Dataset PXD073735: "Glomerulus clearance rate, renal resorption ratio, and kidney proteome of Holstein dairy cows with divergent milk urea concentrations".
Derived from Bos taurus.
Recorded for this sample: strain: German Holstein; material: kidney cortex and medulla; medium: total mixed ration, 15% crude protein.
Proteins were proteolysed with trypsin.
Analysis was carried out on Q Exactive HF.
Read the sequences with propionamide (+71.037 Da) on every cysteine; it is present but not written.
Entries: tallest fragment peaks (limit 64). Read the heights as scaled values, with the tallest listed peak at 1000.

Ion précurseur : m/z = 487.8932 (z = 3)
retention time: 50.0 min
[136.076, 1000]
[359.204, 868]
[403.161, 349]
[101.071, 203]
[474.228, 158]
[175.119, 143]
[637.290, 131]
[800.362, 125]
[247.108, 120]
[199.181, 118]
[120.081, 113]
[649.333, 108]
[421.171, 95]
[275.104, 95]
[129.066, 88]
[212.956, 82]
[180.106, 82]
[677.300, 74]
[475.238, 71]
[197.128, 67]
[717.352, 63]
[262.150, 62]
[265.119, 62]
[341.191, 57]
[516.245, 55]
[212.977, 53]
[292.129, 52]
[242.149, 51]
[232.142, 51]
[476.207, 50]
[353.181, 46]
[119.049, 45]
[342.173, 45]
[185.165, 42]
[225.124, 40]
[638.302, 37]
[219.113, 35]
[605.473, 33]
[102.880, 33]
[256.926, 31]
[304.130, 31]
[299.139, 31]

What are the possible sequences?
EYQLQYYDPSR
Estimated confidence: 99%

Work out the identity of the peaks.
175.119 y1, 262.150 y2, 359.204 y3, 180.106 y3^2+, 474.228 y4, 637.290 y5, 800.362 y6, 421.171 b3, 341.191 y3-H2O, 342.173 y3-NH3, 275.104 b2-H2O, 403.161 b3-H2O, 516.245 b4-H2O, 265.119 a2, 242.149 int QL, 292.129 int YQ, 101.071 Imm-Q, 136.076 Imm-Y

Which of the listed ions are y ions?
y1, y2, y3, y4, y5 and y6.